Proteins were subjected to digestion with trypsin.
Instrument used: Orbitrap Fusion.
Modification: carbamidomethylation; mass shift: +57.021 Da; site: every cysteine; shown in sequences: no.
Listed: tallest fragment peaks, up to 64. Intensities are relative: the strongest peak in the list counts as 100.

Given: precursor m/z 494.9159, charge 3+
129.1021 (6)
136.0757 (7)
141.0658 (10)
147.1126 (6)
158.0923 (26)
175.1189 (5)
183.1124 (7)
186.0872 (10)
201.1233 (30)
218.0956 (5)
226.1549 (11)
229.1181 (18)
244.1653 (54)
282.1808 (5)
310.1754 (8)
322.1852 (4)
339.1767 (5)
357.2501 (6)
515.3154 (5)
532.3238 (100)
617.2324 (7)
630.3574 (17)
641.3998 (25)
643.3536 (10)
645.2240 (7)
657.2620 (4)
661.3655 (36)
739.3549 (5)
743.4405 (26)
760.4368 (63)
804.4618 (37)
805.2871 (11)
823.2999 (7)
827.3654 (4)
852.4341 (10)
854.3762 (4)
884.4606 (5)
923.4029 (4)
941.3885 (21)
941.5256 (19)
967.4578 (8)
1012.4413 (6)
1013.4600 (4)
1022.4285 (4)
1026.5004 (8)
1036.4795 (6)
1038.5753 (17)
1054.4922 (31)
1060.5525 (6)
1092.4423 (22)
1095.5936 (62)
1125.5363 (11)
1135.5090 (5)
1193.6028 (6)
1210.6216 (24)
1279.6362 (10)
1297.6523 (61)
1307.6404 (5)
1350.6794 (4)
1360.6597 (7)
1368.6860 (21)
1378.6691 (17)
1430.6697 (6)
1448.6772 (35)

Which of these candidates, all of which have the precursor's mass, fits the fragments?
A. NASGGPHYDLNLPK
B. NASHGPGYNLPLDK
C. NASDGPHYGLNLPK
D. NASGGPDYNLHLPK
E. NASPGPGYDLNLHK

C, NASDGPHYGLNLPK.

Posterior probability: 0.99
Peak labels:
129.1021,y1-H2O
136.0757,imm(Y)
147.1126,y1
158.0923,a2
186.0872,b2
226.1549,y2-H2O
244.1653,y2
357.2501,y3
641.3998,y6
804.4618,y7
941.5256,y8
1012.4413,b10
1038.5753,y9
1095.5936,y10
1193.6028,y11-NH3
1210.6216,y11
1279.6362,y12-H2O
1297.6523,y12
1350.6794,y13-H2O
1368.6860,y13